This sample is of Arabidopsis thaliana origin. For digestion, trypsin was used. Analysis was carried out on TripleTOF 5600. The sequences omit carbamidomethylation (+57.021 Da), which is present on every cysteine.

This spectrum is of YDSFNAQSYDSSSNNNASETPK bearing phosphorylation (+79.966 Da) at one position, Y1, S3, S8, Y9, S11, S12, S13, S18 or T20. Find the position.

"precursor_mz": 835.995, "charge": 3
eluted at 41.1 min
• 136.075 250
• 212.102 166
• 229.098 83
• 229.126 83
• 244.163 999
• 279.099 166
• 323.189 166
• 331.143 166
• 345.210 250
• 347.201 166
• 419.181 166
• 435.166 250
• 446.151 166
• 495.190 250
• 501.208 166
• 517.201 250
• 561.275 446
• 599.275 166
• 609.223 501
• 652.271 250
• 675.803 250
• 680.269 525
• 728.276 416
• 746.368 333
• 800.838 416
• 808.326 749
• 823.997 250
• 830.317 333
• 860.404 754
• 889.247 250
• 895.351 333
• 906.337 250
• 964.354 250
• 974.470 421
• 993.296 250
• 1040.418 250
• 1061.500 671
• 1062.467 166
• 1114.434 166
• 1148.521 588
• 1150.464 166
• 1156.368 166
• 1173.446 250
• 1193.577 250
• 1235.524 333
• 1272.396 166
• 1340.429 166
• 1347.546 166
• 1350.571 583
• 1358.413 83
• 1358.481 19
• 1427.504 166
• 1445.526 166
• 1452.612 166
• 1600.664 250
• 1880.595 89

The peptide is YDS[Phospho]FNAQSYDSSSNNNASETPK; the site is S3. The ions b2 at 279.099 and y20^2 at 1114.434 fit S3 and not Y1. A modification at S3 accounts for y15^2 at 800.838 and y15 at 1600.664, whereas one at S8 does not. S3 fits y15^2 at 800.838 and y15 at 1600.664; the alternative, Y9, fails to.

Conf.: almost certain, 99%
Assignments: 136.075 -> immonium Y; 244.163 -> y2; 279.099 -> b2; 345.210 -> y3; 495.190 -> b4-H3PO4; 609.223 -> b5-H3PO4; 675.803 -> y13^2; 680.269 -> b6-H3PO4; 746.368 -> y7; 800.838 -> y15^2; 808.326 -> b7-H3PO4; 830.317 -> precursor-NH3^3; 860.404 -> y8; 895.351 -> b8-H3PO4; 974.470 -> y9; 1061.500 -> y10; 1114.434 -> y20^2; 1148.521 -> y11; 1173.446 -> b10-H3PO4; 1340.429 -> b11-H2O; 1350.571 -> y13; 1358.481 -> b11; 1427.504 -> b12-H2O; 1600.664 -> y15